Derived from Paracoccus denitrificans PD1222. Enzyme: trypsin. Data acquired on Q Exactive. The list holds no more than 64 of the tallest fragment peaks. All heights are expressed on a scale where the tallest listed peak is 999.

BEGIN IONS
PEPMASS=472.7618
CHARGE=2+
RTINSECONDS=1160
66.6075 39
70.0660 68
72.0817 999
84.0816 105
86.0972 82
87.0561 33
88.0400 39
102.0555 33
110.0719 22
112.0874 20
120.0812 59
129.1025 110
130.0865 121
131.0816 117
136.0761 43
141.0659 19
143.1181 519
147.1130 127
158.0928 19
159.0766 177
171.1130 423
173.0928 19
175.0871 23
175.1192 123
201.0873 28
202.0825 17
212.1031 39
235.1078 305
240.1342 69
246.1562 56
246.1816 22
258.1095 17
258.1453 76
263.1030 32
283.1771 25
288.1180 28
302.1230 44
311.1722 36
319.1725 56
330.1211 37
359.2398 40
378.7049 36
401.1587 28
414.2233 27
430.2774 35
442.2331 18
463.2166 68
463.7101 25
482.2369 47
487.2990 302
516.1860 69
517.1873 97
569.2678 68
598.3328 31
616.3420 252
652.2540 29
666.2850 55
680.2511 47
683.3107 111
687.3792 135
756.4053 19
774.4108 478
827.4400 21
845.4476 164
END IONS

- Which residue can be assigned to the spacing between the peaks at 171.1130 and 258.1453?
  The residue matching the gap of 87.0323 is serine (S), residue mass 87.0320.

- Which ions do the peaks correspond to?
  175.12: y(1) +R, 246.16: y(2) +A, 359.24: y(3) +L, 430.28: y(4) +A, 487.30: y(5) +G, 616.34: y(6) +E, 687.38: y(7) +A, 774.41: y(8) +S, 845.45: y(9) +A, 171.11: b(2) +VA, 258.15: b(3) +S, 158.09: y(1)-NH3, 598.33: y(6)-H2O, 756.41: y(8)-H2O, 378.70: y(8)-H2O^2, 827.44: y(9)-H2O, 414.22: y(9)-H2O^2, 240.13: b(3)-H2O, 311.17: b(4)-H2O, 143.12: a(2), 131.08: internal AS-CO, 141.07: internal AS-H2O, 159.08: internal AS, 173.09: internal AE-CO, 201.09: internal AE, 258.11: internal AEG, 288.12: internal SAE, 72.08: Imm-V, 86.10: Imm-L/I, 102.06: Imm-E, 112.09: Imm-R-NH3

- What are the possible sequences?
  VASAEGALAR, 0.99
Another precursor seems to contribute: DFNSYGSR [z=2] - 263.10: b(2), 319.17: y(3), 482.24: y(4), 569.27: y(5), 683.31: y(6)